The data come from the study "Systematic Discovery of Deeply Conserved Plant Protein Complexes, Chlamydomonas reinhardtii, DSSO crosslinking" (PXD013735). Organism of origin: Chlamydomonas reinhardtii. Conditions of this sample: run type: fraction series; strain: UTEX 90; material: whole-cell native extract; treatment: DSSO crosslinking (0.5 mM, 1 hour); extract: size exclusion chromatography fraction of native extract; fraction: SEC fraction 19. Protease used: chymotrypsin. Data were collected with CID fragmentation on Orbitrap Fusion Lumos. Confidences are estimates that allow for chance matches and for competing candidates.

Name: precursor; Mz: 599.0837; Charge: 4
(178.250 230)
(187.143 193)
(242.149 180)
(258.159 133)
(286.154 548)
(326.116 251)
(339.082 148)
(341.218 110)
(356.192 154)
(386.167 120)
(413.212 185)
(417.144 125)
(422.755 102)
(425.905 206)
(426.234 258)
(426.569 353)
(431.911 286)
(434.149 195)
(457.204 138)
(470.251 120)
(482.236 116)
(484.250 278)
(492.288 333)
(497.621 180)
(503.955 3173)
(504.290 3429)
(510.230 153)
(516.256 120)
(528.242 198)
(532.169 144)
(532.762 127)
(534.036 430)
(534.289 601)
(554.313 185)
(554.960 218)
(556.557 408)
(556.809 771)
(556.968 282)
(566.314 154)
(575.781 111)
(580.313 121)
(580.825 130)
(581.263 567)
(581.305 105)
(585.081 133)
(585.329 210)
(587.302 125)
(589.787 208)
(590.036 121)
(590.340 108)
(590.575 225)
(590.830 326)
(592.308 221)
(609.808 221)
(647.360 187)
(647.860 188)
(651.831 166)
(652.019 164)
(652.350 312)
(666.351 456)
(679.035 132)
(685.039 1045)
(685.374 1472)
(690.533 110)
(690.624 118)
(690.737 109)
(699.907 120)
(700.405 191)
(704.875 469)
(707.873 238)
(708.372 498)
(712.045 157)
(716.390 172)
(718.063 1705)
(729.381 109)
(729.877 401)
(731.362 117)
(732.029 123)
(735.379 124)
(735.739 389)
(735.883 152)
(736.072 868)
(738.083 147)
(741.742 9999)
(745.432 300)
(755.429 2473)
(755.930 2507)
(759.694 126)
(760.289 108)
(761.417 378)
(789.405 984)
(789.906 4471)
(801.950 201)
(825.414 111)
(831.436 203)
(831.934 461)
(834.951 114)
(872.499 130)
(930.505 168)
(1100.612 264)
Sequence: GIAVVREFIDQKVLGTKKDNY (99%)
Formula: C108H177N29O32; Matched intensity: 37%; Bond coverage: 10 of 20
Ion assignments: 825.41 y7, 413.21 y7++, 647.36 y11++, 431.91 y11+++, 704.88 y12++, 470.25 y12+++, 761.42 y13++, 834.95 y14++, 556.97 y14+++, 652.02 y16+++, 685.04 y17+++, 718.06 y18+++, 741.74 y19+++, 556.56 y19++++, 242.15 b3, 341.22 b4, 872.50 b8, 1100.61 b10, 738.08 b20+++, 556.81 y19++++ M+1, 647.86 y11++ M+1, 652.35 y16+++ M+1, 685.37 y17+++ M+1